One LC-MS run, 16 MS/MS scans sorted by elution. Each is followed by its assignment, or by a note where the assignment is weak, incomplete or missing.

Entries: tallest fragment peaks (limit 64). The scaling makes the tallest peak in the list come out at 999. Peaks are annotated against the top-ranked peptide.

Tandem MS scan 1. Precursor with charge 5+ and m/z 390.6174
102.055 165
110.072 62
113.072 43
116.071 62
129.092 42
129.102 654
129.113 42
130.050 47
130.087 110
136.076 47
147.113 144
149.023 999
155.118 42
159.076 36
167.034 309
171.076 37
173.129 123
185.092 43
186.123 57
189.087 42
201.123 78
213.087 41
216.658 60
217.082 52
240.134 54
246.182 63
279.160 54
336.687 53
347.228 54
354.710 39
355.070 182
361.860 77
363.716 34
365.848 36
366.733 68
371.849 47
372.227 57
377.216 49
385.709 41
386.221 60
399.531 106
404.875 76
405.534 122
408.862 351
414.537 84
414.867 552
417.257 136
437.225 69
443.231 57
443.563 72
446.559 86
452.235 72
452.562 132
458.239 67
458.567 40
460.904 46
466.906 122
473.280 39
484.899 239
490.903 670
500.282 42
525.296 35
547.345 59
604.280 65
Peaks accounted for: 147.11 y1, 246.18 y2, 347.23 y3, 547.35 y5, 366.73 y7++, 417.26 y8++, 525.30 y10++, 500.28 b5, 336.69 b7++, 386.22 b8++, 129.10 y1-H2O, 130.09 y1-NH3, 240.13 b2-H2O, 377.22 b8-H2O++, 102.06 imm. E
Best hit: KEGGKATVETDTGKTVTVK, 0.90

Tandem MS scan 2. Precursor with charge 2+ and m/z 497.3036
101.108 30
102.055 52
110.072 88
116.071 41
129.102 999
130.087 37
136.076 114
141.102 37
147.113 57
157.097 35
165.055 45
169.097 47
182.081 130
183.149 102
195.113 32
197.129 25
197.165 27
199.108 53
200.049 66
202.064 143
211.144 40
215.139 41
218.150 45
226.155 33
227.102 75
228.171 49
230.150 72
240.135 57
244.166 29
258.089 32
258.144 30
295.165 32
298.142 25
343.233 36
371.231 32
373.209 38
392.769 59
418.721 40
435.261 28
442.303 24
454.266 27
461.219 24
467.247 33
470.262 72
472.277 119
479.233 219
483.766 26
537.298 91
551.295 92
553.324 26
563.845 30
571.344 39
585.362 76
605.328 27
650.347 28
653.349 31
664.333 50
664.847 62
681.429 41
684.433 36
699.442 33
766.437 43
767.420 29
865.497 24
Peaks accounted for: 182.08 y1, 295.17 y2, 653.35 y5, 766.44 y6, 865.50 y7, 228.17 b2, 442.30 b4, 699.44 b6, 211.14 b2-NH3, 681.43 b6-H2O, 101.11 a1, 102.06 imm. E, 136.08 imm. Y
Best hit: KVLTKEIY, 0.90
Protein: creatine kinase (C7ASM1)

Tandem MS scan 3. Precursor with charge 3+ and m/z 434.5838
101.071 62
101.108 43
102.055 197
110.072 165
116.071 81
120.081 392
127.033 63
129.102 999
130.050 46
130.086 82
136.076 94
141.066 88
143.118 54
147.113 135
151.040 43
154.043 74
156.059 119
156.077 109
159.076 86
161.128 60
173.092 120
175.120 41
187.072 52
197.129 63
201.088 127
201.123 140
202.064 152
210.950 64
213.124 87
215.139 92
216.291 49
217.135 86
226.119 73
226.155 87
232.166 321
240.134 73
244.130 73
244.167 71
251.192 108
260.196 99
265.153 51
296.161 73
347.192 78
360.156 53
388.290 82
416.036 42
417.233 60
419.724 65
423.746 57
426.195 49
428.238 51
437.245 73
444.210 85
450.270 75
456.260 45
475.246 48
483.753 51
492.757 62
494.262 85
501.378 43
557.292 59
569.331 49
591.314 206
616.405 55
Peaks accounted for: 147.11 y1, 260.20 y2, 388.29 y3, 501.38 y4, 251.19 y4++, 616.41 y5, 187.07 b2, 444.21 b4, 557.29 b5, 129.10 y1-H2O, 130.09 y1-NH3, 426.20 b4-H2O, 159.08 a2, 101.11 imm. K, 102.06 imm. E
Best hit: ADKEIEDLKIK, 0.90
Protein: Troponin I (B9VJM2)

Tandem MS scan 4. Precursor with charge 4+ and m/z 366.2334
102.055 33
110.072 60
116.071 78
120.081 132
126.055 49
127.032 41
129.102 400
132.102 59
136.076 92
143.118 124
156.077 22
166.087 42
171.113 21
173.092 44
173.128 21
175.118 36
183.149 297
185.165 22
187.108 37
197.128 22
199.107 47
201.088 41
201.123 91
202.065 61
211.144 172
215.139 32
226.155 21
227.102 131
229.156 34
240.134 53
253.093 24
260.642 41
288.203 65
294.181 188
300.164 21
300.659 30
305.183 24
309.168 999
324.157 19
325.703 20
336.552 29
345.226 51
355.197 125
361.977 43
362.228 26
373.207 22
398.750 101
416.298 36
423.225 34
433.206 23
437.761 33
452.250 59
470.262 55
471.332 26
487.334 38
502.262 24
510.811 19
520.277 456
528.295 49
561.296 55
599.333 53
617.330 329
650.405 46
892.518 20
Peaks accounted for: 175.12 y1, 288.20 y2, 416.30 y3, 487.33 y4, 650.41 y5, 325.70 y5++, 892.52 y7, 510.81 y8++, 437.76 y7-H2O++, 211.14 b2-NH3, 361.98 parent-NH3++++, 102.06 imm. E, 136.08 imm. Y, 362.23 parent-NH3++++ iso1
Best hit: KVLTKEIYAKLR, 0.90
Protein: creatine kinase (C7ASM1)

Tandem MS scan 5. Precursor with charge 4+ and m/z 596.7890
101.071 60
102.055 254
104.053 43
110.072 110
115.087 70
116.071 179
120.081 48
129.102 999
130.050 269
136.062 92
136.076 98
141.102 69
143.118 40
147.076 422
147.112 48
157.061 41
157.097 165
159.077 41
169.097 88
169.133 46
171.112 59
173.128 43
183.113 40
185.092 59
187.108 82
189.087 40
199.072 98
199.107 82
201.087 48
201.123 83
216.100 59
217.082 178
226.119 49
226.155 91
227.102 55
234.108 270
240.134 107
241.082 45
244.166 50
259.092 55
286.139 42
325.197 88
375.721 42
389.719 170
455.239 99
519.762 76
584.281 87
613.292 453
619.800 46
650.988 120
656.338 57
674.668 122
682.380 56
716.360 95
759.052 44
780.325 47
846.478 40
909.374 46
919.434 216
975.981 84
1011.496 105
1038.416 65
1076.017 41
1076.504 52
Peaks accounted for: 147.08 y1, 234.11 y2, 325.20 b5++, 389.72 b6++, 455.24 b7++, 519.76 b8++, 584.28 b9++, 619.80 b10++, 919.43 b15++, 613.29 b15+++, 975.98 b16++, 650.99 b16+++, 1011.50 b17++, 674.67 b17+++, 1076.02 b18++, 130.05 y1-NH3, 216.10 y2-H2O, 217.08 y2-NH3, 201.09 internal EA, 241.08 internal EE-H2O, 259.09 internal EE, 101.07 imm. Q, 102.06 imm. E, 104.05 imm. M, 110.07 imm. H
Best hit: RKVQHEMEEAQERADIAESQ, 0.99

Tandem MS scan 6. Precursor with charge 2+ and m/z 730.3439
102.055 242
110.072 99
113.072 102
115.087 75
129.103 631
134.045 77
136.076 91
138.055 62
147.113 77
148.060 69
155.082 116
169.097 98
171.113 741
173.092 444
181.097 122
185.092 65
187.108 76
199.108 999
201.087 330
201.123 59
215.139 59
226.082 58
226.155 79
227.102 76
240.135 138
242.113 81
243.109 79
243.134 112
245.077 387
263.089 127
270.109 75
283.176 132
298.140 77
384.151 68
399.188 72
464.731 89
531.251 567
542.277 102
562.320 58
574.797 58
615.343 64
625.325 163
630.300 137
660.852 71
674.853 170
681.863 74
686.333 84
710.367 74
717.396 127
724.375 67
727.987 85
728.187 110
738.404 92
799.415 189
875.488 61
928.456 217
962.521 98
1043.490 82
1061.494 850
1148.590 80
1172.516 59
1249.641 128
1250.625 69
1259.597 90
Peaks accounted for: 134.05 y1, 263.09 y2, 1061.49 y10, 531.25 y10++, 1259.60 y12, 630.30 y12++, 201.09 b2, 298.14 b3, 399.19 b4, 245.08 y2-H2O, 1043.49 y10-H2O, 173.09 a2, 283.18 internal PGK, 542.28 internal PGKMQ, 102.06 imm. E
Best hit: AEPTPGKMQGSLED, 0.90

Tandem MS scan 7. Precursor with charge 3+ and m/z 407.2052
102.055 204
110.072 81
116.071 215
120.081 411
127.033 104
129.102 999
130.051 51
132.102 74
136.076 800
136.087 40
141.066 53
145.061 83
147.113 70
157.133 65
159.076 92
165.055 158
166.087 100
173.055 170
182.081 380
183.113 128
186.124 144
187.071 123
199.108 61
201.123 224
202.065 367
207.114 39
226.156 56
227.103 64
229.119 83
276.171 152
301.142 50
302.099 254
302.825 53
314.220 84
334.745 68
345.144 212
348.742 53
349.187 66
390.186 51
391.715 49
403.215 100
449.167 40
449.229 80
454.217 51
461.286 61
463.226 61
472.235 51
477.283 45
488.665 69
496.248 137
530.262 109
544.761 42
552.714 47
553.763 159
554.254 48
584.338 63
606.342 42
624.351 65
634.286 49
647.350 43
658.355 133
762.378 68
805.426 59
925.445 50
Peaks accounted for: 182.08 y1, 345.14 y2, 530.26 y4, 658.36 y5, 805.43 y6, 403.22 y6++, 496.25 y8++, 553.76 y9++, 229.12 b2, 544.76 y9-H2O++, 201.12 a2, 302.10 internal DGE, 314.22 internal KGK, 349.19 internal GKY, 449.17 internal DGEF, 461.29 internal FKGK, 477.28 internal KGKY, 102.06 imm. E, 120.08 imm. F, 136.08 imm. Y
Best hit: LDGEFKGKYY, 0.99
Protein: creatine kinase (C7ASM1)

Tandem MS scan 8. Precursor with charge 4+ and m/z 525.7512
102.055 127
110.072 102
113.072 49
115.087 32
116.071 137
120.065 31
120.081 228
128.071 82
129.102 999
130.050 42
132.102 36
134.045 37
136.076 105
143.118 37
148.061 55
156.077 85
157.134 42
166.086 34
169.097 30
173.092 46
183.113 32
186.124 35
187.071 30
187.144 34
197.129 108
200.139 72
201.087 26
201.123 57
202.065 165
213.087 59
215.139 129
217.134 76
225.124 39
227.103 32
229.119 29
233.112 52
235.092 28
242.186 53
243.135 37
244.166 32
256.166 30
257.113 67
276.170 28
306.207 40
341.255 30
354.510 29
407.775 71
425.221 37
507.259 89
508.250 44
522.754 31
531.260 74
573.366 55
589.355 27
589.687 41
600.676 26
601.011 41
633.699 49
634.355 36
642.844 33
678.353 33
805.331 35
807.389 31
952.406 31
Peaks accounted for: 156.08 y1, 425.22 y7++, 531.26 y9++, 354.51 y9+++, 522.75 y9-NH3++, 102.06 imm. E, 110.07 imm. H, 120.08 imm. F, 136.08 imm. Y
Best hit: NYKVEEEFPDLSKHNNH, 0.60

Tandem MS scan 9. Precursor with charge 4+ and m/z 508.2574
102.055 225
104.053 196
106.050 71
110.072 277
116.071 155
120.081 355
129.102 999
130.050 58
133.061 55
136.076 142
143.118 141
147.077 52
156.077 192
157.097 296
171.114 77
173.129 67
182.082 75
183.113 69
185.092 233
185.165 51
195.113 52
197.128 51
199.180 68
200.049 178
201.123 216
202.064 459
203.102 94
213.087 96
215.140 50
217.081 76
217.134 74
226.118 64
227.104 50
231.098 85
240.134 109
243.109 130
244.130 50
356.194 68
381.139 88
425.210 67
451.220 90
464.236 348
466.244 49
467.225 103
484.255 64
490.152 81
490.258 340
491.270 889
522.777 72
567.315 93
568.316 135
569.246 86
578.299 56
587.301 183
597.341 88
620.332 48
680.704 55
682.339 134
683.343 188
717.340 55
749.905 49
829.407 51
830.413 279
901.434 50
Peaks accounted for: 156.08 y1, 243.11 y2, 356.19 y3, 484.26 y4, 597.34 y5, 129.10 b2++, 522.78 b9++, 587.30 b10++, 717.34 b12++, 466.24 y4-H2O, 467.23 y4-NH3, 578.30 b10-H2O++, 829.41 b14-NH3++, 102.06 imm. E, 104.05 imm. M, 110.07 imm. H
Best hit: KKKMEGDLNEMEIQLSH, 0.99

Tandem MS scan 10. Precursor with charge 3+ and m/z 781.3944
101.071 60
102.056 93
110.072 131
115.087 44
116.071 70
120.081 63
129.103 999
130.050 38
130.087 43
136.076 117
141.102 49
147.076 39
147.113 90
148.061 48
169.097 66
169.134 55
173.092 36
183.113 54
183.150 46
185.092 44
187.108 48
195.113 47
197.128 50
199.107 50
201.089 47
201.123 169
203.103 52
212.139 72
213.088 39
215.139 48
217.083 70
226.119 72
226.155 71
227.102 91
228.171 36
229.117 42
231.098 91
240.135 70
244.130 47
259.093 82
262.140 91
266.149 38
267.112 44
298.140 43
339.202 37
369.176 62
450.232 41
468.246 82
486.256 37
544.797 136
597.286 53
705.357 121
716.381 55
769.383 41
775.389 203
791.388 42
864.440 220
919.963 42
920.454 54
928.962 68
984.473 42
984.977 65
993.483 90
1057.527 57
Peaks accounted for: 147.11 y1, 262.14 y2, 544.80 y8++, 864.44 y15++, 928.96 y16++, 993.48 y17++, 1057.53 y18++, 705.36 y18+++, 229.12 b2, 486.26 b4, 919.96 b16++, 129.10 y1-H2O, 130.09 y1-NH3, 244.13 y2-H2O, 920.45 y16-NH3++, 984.47 y17-H2O++, 984.98 y17-NH3++, 339.20 b3-H2O, 468.25 b4-H2O, 597.29 b5-H2O, 102.06 a1, 201.12 a2, 775.39 parent-H2O+++, 298.14 internal EPA, 369.18 internal PAEA
Best hit: EVKEEPAEAVGDWRKNIEDK, 0.90
Protein: Troponin I (B9VJM2)

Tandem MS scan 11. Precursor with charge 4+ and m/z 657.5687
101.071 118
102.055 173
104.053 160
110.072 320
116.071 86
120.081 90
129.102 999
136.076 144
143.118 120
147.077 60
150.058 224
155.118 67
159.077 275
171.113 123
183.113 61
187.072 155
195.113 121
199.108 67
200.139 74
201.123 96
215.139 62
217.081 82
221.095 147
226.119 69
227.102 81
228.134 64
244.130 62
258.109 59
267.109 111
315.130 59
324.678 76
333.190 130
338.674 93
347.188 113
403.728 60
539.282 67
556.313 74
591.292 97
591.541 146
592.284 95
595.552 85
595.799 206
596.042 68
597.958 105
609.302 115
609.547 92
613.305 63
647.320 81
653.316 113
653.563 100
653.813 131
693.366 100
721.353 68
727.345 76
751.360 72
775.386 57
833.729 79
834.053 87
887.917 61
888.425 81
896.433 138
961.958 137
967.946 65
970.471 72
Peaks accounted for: 150.06 y1, 221.10 y2, 967.95 y17++, 833.73 y22+++, 244.13 b2, 556.31 b5, 693.37 b6, 347.19 b6++, 403.73 b7++, 896.43 b16++, 597.96 b16+++, 961.96 b17++, 727.35 b19+++, 226.12 b2-H2O, 227.10 b2-NH3, 539.28 b5-NH3, 338.67 b6-NH3++, 887.92 b16-NH3++, 653.32 parent-NH3++++, 315.13 internal DAQ, 101.07 imm. Q, 102.06 imm. E, 104.05 imm. M, 110.07 imm. H, 653.56 parent-NH3++++ iso1, 653.81 parent-NH3++++ iso2, 888.43 b16-NH3++ iso1
Best hit: KDAQLHLDDAVRGQEDMKEQVAM, 0.90

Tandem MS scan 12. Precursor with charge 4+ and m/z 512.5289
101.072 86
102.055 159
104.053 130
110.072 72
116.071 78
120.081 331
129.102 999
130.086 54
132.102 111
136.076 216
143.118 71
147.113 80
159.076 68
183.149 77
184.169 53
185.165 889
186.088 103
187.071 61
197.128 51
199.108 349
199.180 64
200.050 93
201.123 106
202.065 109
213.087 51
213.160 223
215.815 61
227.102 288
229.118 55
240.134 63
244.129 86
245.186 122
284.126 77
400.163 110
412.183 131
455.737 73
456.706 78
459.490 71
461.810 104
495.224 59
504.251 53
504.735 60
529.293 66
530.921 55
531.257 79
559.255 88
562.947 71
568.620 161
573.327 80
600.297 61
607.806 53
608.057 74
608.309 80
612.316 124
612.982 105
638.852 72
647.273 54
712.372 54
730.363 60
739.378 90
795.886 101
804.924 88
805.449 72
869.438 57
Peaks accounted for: 132.10 y1, 245.19 y2, 573.33 y10++, 638.85 y11++, 804.92 y14++, 869.44 y15++, 612.32 y16+++, 459.49 y16++++, 213.16 b2, 185.17 a2, 284.13 internal PEG, 412.18 internal PEGQ, 559.26 internal PEGQF, 101.07 imm. Q, 102.06 imm. E, 104.05 imm. M, 120.08 imm. F
Best hit: VIPEGQFMDNKKASEKLL, 0.90

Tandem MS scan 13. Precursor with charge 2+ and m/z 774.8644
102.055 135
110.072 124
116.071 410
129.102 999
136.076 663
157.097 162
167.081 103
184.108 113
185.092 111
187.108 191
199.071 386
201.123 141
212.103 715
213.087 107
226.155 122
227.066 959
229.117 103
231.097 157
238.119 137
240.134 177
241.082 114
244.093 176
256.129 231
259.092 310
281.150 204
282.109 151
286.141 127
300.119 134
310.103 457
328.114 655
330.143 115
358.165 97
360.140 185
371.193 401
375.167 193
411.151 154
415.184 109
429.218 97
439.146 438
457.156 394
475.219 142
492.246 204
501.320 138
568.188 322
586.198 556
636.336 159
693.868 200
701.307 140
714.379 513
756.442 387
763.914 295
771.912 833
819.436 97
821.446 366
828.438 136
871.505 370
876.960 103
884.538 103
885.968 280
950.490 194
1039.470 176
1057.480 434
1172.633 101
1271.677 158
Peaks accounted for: 281.15 y2, 492.25 y4, 244.09 b2, 415.18 b8++, 1057.48 b10, 475.22 y4-NH3, 227.07 b2-NH3, 1039.47 b10-H2O, 102.06 a1, 136.08 imm. Y
Best hit: ENLKGGDDLDPNYV, 0.90
Protein: creatine kinase (C7ASM1)

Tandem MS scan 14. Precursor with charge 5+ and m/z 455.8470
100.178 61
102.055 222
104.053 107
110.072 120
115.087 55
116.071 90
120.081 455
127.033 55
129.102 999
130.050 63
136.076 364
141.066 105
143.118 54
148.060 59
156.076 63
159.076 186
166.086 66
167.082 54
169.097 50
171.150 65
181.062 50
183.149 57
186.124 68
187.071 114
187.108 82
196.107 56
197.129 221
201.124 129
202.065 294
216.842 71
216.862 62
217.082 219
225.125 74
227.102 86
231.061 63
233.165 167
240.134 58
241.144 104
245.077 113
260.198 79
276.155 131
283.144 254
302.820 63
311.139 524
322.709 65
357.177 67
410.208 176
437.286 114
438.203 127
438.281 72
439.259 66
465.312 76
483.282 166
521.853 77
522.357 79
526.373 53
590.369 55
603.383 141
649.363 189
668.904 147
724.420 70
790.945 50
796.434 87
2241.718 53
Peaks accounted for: 148.06 y1, 276.16 y2, 465.31 y8++, 521.85 y9++, 603.38 y10++, 668.90 y11++, 790.95 y13++, 311.14 b2, 410.21 b3, 130.05 y1-H2O, 724.42 y12-H2O++, 283.14 a2, 102.06 imm. E, 104.05 imm. M, 120.08 imm. F, 136.08 imm. Y, 522.36 y9++ iso1
Best hit: YFVVDADEMYLKGKLVKKE, 0.99

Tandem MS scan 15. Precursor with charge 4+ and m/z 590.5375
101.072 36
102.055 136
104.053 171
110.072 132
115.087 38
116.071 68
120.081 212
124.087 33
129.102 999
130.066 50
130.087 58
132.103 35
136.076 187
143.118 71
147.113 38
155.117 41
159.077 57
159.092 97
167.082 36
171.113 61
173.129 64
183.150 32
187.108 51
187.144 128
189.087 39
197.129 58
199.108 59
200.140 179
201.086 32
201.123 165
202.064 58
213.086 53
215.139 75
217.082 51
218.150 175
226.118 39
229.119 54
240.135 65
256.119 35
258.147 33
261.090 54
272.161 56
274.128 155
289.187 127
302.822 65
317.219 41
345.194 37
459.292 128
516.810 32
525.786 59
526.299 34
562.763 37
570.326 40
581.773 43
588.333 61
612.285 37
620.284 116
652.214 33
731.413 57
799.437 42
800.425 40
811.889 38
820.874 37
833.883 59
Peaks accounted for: 218.15 y2, 289.19 y3, 459.29 y5, 588.33 y6, 562.76 b9++, 620.28 b10++, 820.87 b14++, 200.14 y2-H2O, 201.12 y2-NH3, 272.16 y3-NH3, 570.33 y6-H2O, 199.11 b2-NH3, 102.06 imm. E, 104.05 imm. M, 136.08 imm. Y
Best hit: KSEYKMEIDDLSSNMEAVAKA, 0.90

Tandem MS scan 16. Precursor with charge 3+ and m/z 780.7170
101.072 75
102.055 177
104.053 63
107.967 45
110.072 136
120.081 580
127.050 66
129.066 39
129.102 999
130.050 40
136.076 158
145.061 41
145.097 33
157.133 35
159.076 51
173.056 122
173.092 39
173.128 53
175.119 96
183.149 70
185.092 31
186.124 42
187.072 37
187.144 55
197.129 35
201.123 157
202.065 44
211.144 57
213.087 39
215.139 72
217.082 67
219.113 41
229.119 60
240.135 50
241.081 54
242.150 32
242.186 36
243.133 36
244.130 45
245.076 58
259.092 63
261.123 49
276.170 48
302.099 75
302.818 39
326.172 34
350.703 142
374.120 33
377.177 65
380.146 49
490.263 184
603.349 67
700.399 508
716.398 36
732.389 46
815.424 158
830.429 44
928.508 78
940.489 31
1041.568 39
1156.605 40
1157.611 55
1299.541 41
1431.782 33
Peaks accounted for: 175.12 y1, 377.18 y3, 490.26 y4, 603.35 y5, 700.40 y6, 350.70 y6++, 815.42 y7, 928.51 y8, 1431.78 y12, 716.40 y12++, 173.06 b2, 302.10 b3, 1299.54 b11, 145.06 a2, 173.13 internal IS-CO, 183.15 internal PI-CO, 185.09 internal DP-CO, 201.12 internal IS, 211.14 internal PI, 213.09 internal DP, 217.08 internal ES, 229.12 internal EV, 241.08 internal EE-H2O, 244.13 internal KD, 245.08 internal DE, 259.09 internal EE, 276.17 internal FK, 326.17 internal LDP, 374.12 internal DEE, 380.15 internal ESY, 102.06 imm. E, 120.08 imm. F, 136.08 imm. Y
Best hit: GDEESYEVFKDLLDPIISDR, 0.99
Protein: creatine kinase (C7ASM1)

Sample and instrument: Origin (species): Siniperca chuatsi. Conditions of this sample: material: fermented fish (Chouguiyu); treatment: spontaneous fermentation; time: 8 days fermentation; extract: peptide extract (0.01 M HCl, ethanol deproteinised). Which protease was used? None; the peptides were measured undigested. Spectra from Q Exactive HF, fragmentation method HCD.